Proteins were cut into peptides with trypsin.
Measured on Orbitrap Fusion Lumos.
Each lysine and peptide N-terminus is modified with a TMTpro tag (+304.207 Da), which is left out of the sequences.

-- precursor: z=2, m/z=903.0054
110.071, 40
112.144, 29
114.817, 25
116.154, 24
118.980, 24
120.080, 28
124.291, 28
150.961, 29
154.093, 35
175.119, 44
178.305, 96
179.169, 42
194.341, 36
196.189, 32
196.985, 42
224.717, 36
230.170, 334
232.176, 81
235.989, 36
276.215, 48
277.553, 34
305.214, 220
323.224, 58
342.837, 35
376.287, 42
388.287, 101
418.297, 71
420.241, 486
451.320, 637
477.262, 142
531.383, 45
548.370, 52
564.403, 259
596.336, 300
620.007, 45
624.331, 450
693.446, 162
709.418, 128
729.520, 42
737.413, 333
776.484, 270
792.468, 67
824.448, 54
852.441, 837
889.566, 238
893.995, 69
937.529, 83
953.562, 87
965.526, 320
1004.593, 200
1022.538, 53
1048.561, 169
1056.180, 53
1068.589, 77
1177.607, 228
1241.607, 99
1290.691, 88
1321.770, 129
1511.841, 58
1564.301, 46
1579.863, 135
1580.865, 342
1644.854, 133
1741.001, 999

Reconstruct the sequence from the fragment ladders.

Precursor m/z = 903.0054, charge = 2+, neutral mass = 1803.996 Da.

Reading the y ions from the C-terminus, with water plus a proton (19.018) as the start:
y1 451.320: +432.302 = K(+304.21)
y2 564.403: +113.083 = L/I
y3 693.446: +129.043 = E
y5 953.562: +260.116 = possibly L/I + M(+15.99), or P + Y (order not shown)
y6 1068.589: +115.027 = D
From the final y ion to the whole peptide (MH+): 736.41 = a gap, left open

b series, read from the N-terminus, beginning at a proton (1.007):
b1 420.241: +419.234 = D with the terminal +304.21
b2 477.262: +57.021 = G
b3 624.331: +147.069 = F
b4 737.413: +113.082 = L/I
b5 852.441: +115.028 = D
b6 965.526: +113.085 = L/I
b8 1241.607: +276.081 = possibly E + M(+15.99) (order not shown)
Remainder from the last b ion to MH+ minus water: 545.39 = possibly K(+304.21) + L/I (order not shown)

Given the precursor mass, the b ion at 965.526 and the y ion at 693.446 break bonds that are 147.04 apart: M(+15.99)

matched_peptide = DGFIDLM[+15.9949]ELK; calculated_mass = 1803.994 Da. Caveat: nothing in these steps tells L from I.

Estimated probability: 99%
Ion assignments:
m/z 120.080: imm. F
m/z 305.214: tag ion
m/z 420.241: b1
m/z 451.320: y1
m/z 477.262: b2
m/z 564.403: y2
m/z 596.336: a3
m/z 624.331: b3
m/z 693.446: y3
m/z 709.418: a4
m/z 737.413: b4
m/z 776.484: y4-CH4SO
m/z 824.448: a5
m/z 852.441: b5
m/z 889.566: y5-CH4SO
m/z 893.995: precursor-H2O++
m/z 937.529: a6
m/z 953.562: y5
m/z 965.526: b6
m/z 1004.593: y6-CH4SO
m/z 1048.561: b7-CH4SO
m/z 1068.589: y6
m/z 1177.607: b8-CH4SO
m/z 1241.607: b8
m/z 1290.691: b9-CH4SO
m/z 1321.770: y9-CH4SO